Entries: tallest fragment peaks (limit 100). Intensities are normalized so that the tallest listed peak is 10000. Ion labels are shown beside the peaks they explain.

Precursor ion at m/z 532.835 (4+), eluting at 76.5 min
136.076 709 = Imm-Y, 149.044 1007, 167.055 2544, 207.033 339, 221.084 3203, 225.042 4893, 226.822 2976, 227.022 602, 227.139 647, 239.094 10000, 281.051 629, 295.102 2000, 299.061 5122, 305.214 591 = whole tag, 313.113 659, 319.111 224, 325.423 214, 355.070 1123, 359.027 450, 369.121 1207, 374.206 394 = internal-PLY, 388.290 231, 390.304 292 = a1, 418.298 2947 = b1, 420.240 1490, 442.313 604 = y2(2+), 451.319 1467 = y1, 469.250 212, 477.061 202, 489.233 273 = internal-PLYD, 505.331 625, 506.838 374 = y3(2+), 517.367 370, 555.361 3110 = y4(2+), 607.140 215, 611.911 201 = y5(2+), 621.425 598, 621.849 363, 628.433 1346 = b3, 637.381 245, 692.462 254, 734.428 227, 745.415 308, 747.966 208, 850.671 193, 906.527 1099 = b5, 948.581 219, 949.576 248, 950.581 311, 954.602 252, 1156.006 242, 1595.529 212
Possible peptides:
- (tmtpro)-LPLYDLPEK(tmtpro)K(tmtpro), probability 99%
Chemical formula: C82[13C]21H169N15[15N]6O25
Monoisotopic mass: 2127.3125 Da
Intensity explained: 23%
Source protein: Chemotaxis protein (cheW, Q6MQA0)
Residues: 147-156
Organism: Bdellovibrio bacteriovorus
Precursor neutral mass: 2127.311 Da

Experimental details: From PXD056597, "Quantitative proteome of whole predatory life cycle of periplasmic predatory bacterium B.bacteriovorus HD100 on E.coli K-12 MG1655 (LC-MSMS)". Derived from Bdellovibrio bacteriovorus HD100. The sample: strain: HD100 and K-12 MG1655; material: cell pellet; genotype: wild type; medium: Ca/HEPES buffer. Protease for the digest: trypsin. MS instrument: Orbitrap Fusion Lumos.